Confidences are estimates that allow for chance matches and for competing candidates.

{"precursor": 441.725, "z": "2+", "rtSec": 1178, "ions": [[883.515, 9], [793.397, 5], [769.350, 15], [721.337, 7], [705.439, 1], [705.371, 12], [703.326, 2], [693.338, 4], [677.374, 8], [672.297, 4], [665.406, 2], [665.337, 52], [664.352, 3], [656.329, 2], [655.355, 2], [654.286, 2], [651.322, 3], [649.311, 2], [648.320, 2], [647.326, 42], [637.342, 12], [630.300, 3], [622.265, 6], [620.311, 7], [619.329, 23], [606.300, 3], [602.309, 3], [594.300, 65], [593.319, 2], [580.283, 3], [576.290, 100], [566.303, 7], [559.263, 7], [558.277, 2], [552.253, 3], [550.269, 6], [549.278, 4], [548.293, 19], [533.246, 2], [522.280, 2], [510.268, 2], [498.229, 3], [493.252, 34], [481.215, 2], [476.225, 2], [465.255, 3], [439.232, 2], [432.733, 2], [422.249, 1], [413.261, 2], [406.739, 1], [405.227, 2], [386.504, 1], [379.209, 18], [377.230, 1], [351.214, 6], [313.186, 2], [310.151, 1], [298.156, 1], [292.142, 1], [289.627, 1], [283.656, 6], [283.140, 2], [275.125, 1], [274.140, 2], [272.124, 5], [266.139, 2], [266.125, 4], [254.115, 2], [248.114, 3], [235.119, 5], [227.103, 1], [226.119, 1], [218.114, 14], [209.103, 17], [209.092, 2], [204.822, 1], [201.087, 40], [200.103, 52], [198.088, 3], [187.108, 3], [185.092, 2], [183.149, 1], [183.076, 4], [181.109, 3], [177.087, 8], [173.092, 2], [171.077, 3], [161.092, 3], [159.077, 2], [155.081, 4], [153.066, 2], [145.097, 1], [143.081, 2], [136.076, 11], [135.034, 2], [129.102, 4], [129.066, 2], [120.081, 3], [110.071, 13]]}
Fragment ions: 218.114 -> y2, 209.103 -> b2, 266.125 -> b3, 379.209 -> b4, 493.252 -> b5, 594.300 -> b6, 665.337 -> b7, 793.397 -> b8, 200.103 -> y2-H2O, 201.087 -> y2-NH3, 272.124 -> y3-NH3, 248.114 -> b3-H2O, 476.225 -> b5-NH3, 576.290 -> b6-H2O, 647.326 -> b7-H2O, 181.109 -> a2, 351.214 -> a4, 465.255 -> a5, 566.303 -> a6, 637.342 -> a7, 129.066 -> int. AG, 145.097 -> int. TA-CO, 155.081 -> int. TA-H2O, 173.092 -> int. TA, 110.071 -> immonium H
Peptide: HAGLNTAQA
Estimated probability: 99%
Modifications: none | Molecular formula: C36H59N13O13 | Calculated monoisotopic mass: 881.4355 Da | Bond coverage: 7 of 8 | Protein match: CREB-binding protein (CREBBP, Q92793) | Residues: 253-261 | Order not shown by the fragments: H1-A2

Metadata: The sample comes from Homo sapiens. The sample: material: primary tumor tissue (colon); clinical group: colorectal adenocarcinoma; extract: HLA class I peptides (W6/32 immunoprecipitation). Was there a digestion step? No, the peptides were measured without protease treatment. Run on Orbitrap Ascend.